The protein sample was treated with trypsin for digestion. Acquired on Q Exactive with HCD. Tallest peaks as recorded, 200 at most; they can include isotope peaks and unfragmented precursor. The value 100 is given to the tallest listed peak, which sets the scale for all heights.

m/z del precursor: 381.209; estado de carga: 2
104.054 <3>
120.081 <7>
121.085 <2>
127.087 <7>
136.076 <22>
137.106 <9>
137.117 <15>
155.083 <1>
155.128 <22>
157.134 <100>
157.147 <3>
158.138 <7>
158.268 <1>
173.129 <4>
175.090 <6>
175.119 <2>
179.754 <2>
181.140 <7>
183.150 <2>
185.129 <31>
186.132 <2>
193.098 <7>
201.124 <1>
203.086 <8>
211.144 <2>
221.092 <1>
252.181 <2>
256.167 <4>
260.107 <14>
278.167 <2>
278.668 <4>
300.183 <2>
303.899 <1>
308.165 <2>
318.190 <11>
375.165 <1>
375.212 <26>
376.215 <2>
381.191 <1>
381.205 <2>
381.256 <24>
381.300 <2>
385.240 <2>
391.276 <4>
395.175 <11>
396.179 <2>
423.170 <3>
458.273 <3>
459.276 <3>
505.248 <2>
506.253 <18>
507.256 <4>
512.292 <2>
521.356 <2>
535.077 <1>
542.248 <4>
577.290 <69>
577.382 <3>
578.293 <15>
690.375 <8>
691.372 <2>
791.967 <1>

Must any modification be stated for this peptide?
Yes, it carries a heavy SILAC label on K7.

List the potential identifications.
AIAGMYK(+8.01) [98%]

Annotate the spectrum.
104.054 = imm(M); 136.076 = imm(Y); 137.117 = y1-H2O; 155.128 = y1; 157.134 = a2; 158.138 = a2 iso1; 185.129 = b2; 186.132 = b2 iso1; 256.167 = b3; 260.107 = int(AGM); 300.183 = y2-H2O; 318.190 = y2; 423.170 = int(AGMY); 506.253 = y4; 507.256 = y4 iso1; 577.290 = y5; 578.293 = y5 iso1; 690.375 = y6

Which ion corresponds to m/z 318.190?
Ion: y2. m/z: 318.190. Corresponds to the last 2 residues (YK), charge 1+.

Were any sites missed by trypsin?
Missed cleavages: none.

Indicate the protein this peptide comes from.
Protein PRRC1 (PRRC1, Q96M27), residues 431 to 437.